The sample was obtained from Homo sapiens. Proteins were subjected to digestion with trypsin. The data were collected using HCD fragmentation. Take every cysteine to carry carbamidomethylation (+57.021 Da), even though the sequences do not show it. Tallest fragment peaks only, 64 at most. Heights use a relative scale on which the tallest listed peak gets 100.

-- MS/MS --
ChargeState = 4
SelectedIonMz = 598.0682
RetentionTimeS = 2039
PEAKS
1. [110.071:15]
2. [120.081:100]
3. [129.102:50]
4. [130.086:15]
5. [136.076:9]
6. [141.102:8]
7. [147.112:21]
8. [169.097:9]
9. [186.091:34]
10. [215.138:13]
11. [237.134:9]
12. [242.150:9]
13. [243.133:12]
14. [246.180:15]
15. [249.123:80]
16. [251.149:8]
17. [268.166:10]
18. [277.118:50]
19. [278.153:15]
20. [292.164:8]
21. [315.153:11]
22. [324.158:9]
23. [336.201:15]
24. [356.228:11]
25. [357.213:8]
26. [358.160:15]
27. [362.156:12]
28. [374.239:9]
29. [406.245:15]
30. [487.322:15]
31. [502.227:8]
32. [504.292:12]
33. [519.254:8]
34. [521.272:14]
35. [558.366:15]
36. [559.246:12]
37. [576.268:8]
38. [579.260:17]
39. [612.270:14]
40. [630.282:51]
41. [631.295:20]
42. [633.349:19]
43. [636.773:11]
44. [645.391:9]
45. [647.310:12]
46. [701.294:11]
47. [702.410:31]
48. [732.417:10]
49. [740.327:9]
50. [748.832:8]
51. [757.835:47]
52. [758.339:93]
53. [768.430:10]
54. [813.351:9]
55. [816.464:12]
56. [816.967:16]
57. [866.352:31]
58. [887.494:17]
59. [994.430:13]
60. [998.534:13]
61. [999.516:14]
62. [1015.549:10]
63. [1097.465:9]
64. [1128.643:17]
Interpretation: AGTREN[Deamidated]QPAVVHLQGQGSAIQVK
Probability correct: 0.95
Runners-up: none
Modified residues: deamidation on N6; Chemical formula: C101H169N33O34; Calculated monoisotopic mass: 2388.2510 Da; Error: -3.0 ppm; From protein: Ectodysplasin-A (EDA, Q92838); Species: Homo sapiens; Stretches of unproven order: A1-N6, P8-A9, G15-Q16, S18-A19
Peak identities: y(1) at 147.11 | y(2) at 246.18 | y(3) at 374.24 | y(4) at 487.32 | y(6) at 645.39 | y(7) at 702.41 | y(9) at 887.49 | y(10) at 1015.55 | y(11) at 1128.64 | y(12)^2+ at 633.35 | y(14)^2+ at 732.42 | y(16)^2+ at 816.46 | b(6) at 630.28 | b(7) at 758.34 | y(1)-18 at 129.10 | y(1)-17 at 130.09 | y(3)-18 at 356.23 | y(3)-17 at 357.21 | b(5)-18^2+ at 249.12 | b(6)-18 at 612.27 | b(7)-18 at 740.33 | b(20)-18^2+ at 999.52 | int. PA-28 at 141.10 | int. PA at 169.10 | int. VH at 237.13 | int. LQ at 242.15 | int. HL at 251.15 | int. PAV at 268.17 | int. VVH at 336.20 | int. TREN[Deamidated] at 502.23 | int. PAVVH at 504.29 | immonium H at 110.07 | y(16)^2+ isotope at 816.97